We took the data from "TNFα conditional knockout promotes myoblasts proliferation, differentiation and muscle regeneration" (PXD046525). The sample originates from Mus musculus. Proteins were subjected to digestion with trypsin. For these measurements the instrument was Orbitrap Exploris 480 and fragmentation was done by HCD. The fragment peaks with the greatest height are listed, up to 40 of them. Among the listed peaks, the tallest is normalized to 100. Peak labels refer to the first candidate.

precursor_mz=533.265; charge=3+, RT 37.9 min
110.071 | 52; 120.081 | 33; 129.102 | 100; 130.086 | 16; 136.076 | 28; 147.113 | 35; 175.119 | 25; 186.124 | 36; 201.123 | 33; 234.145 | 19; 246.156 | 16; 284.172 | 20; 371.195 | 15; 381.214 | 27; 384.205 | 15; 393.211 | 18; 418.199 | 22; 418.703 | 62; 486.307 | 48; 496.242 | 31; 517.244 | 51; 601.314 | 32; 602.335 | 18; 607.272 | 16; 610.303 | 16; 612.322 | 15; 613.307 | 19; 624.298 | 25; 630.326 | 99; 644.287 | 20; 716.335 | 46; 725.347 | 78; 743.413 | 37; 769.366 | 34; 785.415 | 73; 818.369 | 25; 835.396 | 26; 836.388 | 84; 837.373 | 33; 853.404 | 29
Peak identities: y1 147.113, y2 284.172, y5 601.314, y6 716.335, b6 769.366, y1-H2O 129.102, y1-NH3 130.086, imm(H) 110.071, imm(F) 120.081
Peptide matches:
* LEHQFNIDSMVHK [90%]
PTMs: none
Theoretical neutral mass: 1596.7719 Da
Bonds covered: 5 of 12
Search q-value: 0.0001
Order taken from the database: L1-N6, S9-V11